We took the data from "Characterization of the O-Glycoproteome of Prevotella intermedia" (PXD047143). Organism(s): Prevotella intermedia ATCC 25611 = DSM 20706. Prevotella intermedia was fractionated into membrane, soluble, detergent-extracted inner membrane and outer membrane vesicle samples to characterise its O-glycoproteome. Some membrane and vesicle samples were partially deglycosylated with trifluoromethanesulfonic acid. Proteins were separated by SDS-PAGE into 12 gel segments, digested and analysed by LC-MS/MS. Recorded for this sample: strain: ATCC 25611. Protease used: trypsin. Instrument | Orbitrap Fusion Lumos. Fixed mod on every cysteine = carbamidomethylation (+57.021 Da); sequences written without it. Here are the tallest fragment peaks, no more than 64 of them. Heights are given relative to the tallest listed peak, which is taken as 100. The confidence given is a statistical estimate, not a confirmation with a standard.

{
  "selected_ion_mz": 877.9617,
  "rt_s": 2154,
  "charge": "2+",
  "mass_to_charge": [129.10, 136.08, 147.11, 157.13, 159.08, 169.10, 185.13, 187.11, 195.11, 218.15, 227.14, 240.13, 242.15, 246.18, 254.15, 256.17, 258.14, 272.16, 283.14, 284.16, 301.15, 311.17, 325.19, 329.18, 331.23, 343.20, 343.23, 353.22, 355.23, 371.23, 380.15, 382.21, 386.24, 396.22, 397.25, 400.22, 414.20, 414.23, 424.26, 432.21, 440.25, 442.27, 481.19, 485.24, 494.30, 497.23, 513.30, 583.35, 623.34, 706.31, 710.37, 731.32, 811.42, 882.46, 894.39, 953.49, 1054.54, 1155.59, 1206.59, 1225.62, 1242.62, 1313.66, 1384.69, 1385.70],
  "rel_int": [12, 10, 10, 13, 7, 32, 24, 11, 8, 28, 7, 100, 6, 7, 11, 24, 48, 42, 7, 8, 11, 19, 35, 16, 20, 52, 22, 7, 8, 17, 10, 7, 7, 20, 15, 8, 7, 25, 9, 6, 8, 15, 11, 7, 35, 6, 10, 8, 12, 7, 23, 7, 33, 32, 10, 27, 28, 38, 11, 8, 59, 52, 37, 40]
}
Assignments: {"y1-H2O": 129.10, "imm(Y)": 136.08, "y1": 147.11, "internal-AL-CO": 157.13, "internal-SA": 159.08, "b2-H2O": 169.10, "internal-AL": 185.13, "b2": 187.11, "y2": 218.15, "b3-H2O": 240.13, "internal-SAL-H2O": 254.15, "internal-ALA": 256.17, "b3": 258.14, "internal-SAL": 272.16, "y3": 331.23, "internal-SALA": 343.20, "a4": 343.23, "b4-H2O": 353.22, "b4": 371.23, "internal-SEY": 380.15, "b5-H2O": 424.26, "b5": 442.27, "internal-TSEY": 481.19, "y4": 494.30, "b6": 513.30, "y5": 623.34, "y6": 710.37, "y7": 811.42, "y8": 882.46, "y9": 953.49, "y10": 1054.54, "y11": 1155.59, "y12": 1242.62, "y13": 1313.66, "y14": 1384.69, "y14 isotope": 1385.70}
Match: VSALAASTTAATSEYIAK
Match probability: 99%
Not ruled out: none
Calculated monoisotopic mass: 1753.9098 Da; Intensity explained: 76%; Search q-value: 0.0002; Specificity: one end was not made by the enzyme